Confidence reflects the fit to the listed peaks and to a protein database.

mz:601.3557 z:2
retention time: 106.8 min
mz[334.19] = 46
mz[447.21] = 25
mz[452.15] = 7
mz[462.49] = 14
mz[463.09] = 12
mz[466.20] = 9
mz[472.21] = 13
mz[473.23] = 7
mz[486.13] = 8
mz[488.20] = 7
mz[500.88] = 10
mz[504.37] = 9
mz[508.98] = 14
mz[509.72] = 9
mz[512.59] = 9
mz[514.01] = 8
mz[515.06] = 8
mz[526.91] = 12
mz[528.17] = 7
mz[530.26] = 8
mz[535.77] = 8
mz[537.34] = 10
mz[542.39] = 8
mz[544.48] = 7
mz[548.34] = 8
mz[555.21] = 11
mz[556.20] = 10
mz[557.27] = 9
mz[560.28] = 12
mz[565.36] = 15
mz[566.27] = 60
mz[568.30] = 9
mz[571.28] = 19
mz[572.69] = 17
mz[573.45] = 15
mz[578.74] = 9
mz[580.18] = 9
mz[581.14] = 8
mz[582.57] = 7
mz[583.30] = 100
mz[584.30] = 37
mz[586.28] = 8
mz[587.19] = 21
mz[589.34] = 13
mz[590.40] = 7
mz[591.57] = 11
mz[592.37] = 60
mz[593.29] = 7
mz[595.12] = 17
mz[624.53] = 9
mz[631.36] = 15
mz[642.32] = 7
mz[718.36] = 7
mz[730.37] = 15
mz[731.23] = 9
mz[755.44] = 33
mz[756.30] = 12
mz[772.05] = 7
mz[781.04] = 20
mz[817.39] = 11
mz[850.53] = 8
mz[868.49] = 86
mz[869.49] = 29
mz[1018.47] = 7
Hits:
- LSAAEVALITTL (prob. 85%)
- none of these (prob. 15%)
Theoretical neutral mass: 1200.6966 Da
Precursor mass error: +0.2 ppm
Protein's organism: Escherichia coli
Neutral mass: 1200.697 Da
Specificity: one end was not made by the enzyme
Stretches of unproven order: L1-E5, T10-L12
Marked peaks: 334.19 = y3 +TTL | 447.21 = y4 +I | 560.28 = y5 +L | 631.36 = y6 +A | 730.37 = y7 +V | 472.21 = b5 | 571.28 = b6 +V | 642.32 = b7 +A | 755.44 = b8 +L | 868.49 = b9 +I | 542.39 = y5-H2O | 850.53 = b9-H2O | 592.37 = precursor-H2O 2+ | 731.23 = y7 iso1 | 756.30 = b8 iso1 | 869.49 = b9 iso1

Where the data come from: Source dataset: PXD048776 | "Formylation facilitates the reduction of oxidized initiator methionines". Taxonomy: Escherichia coli. Conditions of this sample: method: C18 nanoLC, Orbitrap Fusion Lumos, positive mode, DDA CID. The protease used was trypsin. Peptide fragmentation: CID. Fragment m/z values are accurate only to about 0.5.